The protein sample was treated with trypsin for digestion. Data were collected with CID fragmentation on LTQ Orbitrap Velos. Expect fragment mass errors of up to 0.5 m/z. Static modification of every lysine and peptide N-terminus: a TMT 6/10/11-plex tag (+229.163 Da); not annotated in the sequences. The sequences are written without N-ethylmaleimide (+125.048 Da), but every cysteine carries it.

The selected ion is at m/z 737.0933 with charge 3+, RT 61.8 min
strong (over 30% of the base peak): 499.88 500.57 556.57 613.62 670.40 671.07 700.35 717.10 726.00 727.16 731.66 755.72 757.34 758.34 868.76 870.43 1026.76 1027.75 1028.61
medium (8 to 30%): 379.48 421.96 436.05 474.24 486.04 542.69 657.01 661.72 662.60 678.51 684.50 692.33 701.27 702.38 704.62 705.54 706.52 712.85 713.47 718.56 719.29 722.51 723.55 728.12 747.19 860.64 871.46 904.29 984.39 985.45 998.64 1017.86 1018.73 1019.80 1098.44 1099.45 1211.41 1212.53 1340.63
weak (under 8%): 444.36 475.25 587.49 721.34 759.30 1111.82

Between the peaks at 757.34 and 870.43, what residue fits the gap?
Gap: 113.09 | Match: leucine or isoleucine (L/I) | Residue mass: 113.08

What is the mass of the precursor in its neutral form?
Using (m/z − 1.00728) × 3, the mass is 2208.258 Da.

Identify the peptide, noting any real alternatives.
KLGLQLNNLGPEACR [99%]

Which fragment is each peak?
757.34: y6
613.62: b7++
499.88: b5++
727.16: b9++ or y12++
670.40: y11++ or b8++
755.72: b10++ or y13++
556.57: b6++
868.76: b12++
758.34: y6 iso1
700.35: y5
870.43: y7
1098.44: y9
474.24: y3
436.05: b4++ or y7++
379.48: b3++ or y6++
1099.45: y9 iso1
984.39: y8
985.45: y8 iso1
701.27: y5 iso1
904.29: b13++
998.64: b5
1211.41: y10
587.49: b1
475.25: y3 iso1
1111.82: b6

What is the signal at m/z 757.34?
The ion y6 gives the peak at m/z 757.34; it corresponds to the last 6 residues (GPEACR), charge 1+.

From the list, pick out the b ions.
b1, b5, b6, b7, b12 and b13.

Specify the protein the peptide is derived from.
NLR family member X1 (Nlrx1, Q3TL44), residues 754 to 768.

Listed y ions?
y3, y5, y6, y7, y8, y9 and y10.